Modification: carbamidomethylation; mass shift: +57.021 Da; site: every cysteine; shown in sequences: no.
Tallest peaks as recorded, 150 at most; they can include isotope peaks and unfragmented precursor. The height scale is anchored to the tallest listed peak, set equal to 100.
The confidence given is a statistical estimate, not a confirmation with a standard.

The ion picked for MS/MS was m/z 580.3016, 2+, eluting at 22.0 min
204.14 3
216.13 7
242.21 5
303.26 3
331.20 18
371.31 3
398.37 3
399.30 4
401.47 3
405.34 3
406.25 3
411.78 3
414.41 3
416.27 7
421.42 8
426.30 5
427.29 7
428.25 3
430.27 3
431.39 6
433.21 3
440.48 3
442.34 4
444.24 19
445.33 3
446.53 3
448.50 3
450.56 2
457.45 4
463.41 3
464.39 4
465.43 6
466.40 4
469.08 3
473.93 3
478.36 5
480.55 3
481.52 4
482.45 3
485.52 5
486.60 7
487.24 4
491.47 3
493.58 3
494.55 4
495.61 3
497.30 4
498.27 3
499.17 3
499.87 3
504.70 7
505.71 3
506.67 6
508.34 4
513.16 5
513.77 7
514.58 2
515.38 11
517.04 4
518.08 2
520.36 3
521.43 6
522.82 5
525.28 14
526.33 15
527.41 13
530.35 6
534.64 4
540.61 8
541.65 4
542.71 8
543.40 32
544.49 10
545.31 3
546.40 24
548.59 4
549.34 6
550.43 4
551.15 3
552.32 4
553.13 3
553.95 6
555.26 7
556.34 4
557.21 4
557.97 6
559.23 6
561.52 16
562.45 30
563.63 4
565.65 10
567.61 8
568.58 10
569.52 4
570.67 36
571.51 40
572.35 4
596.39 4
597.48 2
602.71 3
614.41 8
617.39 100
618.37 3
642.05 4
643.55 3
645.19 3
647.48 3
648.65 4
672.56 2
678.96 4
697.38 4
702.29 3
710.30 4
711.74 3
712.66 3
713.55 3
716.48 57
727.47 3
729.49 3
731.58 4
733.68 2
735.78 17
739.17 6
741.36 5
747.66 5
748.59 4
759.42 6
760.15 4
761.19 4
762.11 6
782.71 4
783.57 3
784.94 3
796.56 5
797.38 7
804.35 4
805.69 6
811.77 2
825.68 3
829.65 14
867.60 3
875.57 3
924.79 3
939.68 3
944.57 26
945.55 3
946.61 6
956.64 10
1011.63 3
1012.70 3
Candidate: unidentified
Observed mass: 1158.589 Da

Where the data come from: This one is from Bacillus subtilis subsp. subtilis str. 168. Recorded for this sample: strain: 168 trp+; material: cells (intracellular proteins); extract: Lys-C digest; method: LTQ Orbitrap Elite, CID. Tandem mass spectra were obtained by CID. Fragment m/z values are accurate only to about 0.5.